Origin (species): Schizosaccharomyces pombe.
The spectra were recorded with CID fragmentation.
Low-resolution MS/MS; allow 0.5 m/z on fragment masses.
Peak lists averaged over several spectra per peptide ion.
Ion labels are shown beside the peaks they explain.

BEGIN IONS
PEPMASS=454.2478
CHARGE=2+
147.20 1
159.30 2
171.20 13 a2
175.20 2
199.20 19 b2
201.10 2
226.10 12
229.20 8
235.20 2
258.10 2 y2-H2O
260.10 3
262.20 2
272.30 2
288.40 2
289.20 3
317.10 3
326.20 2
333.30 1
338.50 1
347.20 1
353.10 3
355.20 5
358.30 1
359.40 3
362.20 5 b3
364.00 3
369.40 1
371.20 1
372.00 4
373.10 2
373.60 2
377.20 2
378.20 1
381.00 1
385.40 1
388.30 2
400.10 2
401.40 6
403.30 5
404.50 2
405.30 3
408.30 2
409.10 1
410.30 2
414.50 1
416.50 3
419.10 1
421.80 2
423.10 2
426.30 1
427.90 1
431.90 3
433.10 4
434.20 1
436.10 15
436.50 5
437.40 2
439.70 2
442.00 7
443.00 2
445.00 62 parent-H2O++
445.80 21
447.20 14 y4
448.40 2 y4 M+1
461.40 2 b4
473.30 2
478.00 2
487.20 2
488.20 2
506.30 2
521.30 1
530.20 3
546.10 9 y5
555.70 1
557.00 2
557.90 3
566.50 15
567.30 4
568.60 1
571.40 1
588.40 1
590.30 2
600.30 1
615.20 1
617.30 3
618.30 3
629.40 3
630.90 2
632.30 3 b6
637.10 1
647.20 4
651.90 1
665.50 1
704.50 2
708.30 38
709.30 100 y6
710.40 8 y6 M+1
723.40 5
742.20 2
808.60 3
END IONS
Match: VVYVGNEK
Probability correct: 99%
Protein: Pre-rRNA-processing protein crb3/ipi3 (crb3, Q10272); Protein's organism: Schizosaccharomyces pombe; Residues whose order the peaks leave open: G5-N6, E7-K8